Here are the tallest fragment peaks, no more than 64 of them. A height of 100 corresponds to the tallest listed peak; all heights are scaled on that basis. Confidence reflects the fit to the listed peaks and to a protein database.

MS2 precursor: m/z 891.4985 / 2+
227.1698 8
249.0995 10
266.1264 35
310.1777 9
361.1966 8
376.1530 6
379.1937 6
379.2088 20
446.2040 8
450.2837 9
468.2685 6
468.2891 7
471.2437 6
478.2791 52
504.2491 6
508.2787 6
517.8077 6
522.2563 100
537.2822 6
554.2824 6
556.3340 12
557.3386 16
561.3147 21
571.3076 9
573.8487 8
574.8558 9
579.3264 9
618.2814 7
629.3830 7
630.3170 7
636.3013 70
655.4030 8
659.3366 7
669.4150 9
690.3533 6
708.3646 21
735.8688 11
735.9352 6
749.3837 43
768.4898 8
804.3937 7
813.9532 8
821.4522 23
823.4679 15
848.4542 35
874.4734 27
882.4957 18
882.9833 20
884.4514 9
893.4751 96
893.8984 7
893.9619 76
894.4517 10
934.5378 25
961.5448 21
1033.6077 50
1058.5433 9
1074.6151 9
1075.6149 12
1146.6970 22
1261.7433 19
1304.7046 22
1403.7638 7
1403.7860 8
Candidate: HQLVTELLVLNPDYK (prob. 99%)
Mods: none; Elemental formula: C82H132N20O24; Precursor mass error: +5.7 ppm; Intensity explained: 59%; Bond coverage: 11 of 14; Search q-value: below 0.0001; Measured neutral mass: 1780.982 Da
Matched peaks:
ion	m/z
y2	310.1777
y4	522.2563
y5	636.3013
y6	749.3837
y7	848.4542
y8	961.5448
y9	1074.6151
y11	1304.7046
y12	1403.7860
b2	266.1264
b3	379.2088
b4	478.2791
b5	579.3264
b6	708.3646
b7	821.4522
b8	934.5378
b9	1033.6077
b10	1146.6970
b10^2	573.8487
y4-H2O	504.2491
y14-H2O^2	813.9532
b2-NH3	249.0995
b3-H2O	361.1966
b5-H2O	561.3147
b6-H2O	690.3533
a4	450.2837
precursor-H2O^2	882.4957
precursor-NH3^2	882.9833
internal PDY	376.1530

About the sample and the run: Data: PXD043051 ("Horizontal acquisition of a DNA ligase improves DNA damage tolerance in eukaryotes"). The sample originates from Adineta vaga. Sample conditions: material: whole animal soluble protein extract. The digest was prepared with trypsin. Instrument: timsTOF Pro.